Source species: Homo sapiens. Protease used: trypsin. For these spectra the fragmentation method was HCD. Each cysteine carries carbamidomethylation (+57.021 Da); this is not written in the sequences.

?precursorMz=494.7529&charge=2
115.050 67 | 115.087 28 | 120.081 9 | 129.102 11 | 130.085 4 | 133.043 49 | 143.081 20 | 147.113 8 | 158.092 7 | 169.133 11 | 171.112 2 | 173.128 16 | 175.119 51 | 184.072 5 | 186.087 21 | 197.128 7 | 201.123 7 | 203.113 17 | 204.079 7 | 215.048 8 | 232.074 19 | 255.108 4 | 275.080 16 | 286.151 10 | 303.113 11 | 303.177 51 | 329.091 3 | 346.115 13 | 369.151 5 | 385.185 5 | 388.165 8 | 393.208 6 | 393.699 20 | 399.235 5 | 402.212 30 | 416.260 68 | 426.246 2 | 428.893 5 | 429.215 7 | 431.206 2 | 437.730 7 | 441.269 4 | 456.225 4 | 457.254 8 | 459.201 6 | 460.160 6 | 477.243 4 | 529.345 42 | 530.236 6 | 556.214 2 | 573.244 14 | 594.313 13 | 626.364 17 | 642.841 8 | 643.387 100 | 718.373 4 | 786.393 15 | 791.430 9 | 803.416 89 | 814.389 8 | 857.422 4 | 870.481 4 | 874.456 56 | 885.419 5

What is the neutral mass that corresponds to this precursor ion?
The expression (m/z − 1.00728) × 2 evaluates to 987.491 Da.

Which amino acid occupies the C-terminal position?
R, arginine.

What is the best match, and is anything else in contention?
1. (carb)-AACNLLQR	secure, 99%

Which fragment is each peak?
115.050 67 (b1) | 115.087 28 (unknown) | 120.081 9 (unknown) | 129.102 11 (unknown) | 130.085 4 (unknown) | 133.043 49 (immonium C(cam)) | 143.081 20 (unknown) | 147.113 8 (unknown) | 158.092 7 (a2) | 169.133 11 (unknown) | 171.112 2 (unknown) | 173.128 16 (unknown) | 175.119 51 (y1) | 184.072 5 (unknown) | 186.087 21 (b2) | 197.128 7 (unknown) | 201.123 7 (unknown) | 203.113 17 (unknown) | 204.079 7 (internal-AC-CO) | 215.048 8 (unknown) | 232.074 19 (internal-AC) | 255.108 4 (unknown) | 275.080 16 (internal-CN) | 286.151 10 (y2-NH3) | 303.113 11 (unknown) | 303.177 51 (y2) | 329.091 3 (unknown) | 346.115 13 (b3) | 369.151 5 (unknown) | 385.185 5 (unknown) | 388.165 8 (internal-CNL) | 393.208 6 (unknown) | 393.699 20 (y6-NH3++) | 399.235 5 (y3-NH3) | 402.212 30 (y6++) | 416.260 68 (y3) | 426.246 2 (unknown) | 428.893 5 (unknown) | 429.215 7 (y7-NH3++) | 431.206 2 (unknown) | 437.730 7 (y7++) | 441.269 4 (unknown) | 456.225 4 (unknown) | 457.254 8 (unknown) | 459.201 6 (internal-ACNL) | 460.160 6 (b4) | 477.243 4 (unknown) | 529.345 42 (y4) | 530.236 6 (unknown) | 556.214 2 (b5-NH3) | 573.244 14 (b5) | 594.313 13 (unknown) | 626.364 17 (y5-NH3) | 642.841 8 (unknown) | 643.387 100 (y5) | 718.373 4 (unknown) | 786.393 15 (y6-NH3) | 791.430 9 (unknown) | 803.416 89 (y6) | 814.389 8 (b7) | 857.422 4 (y7-NH3) | 870.481 4 (unknown) | 874.456 56 (y7) | 885.419 5 (unknown)

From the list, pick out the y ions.
y1, y2, y3, y4, y5, y6 and y7.

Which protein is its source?
ATP-dependent 6-phosphofructokinase, platelet type (PFKP, Q01813), residues 110 to 117.

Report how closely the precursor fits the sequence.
-0.8 ppm, based on a calculated m/z of 494.7533.

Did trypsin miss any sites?
There are none.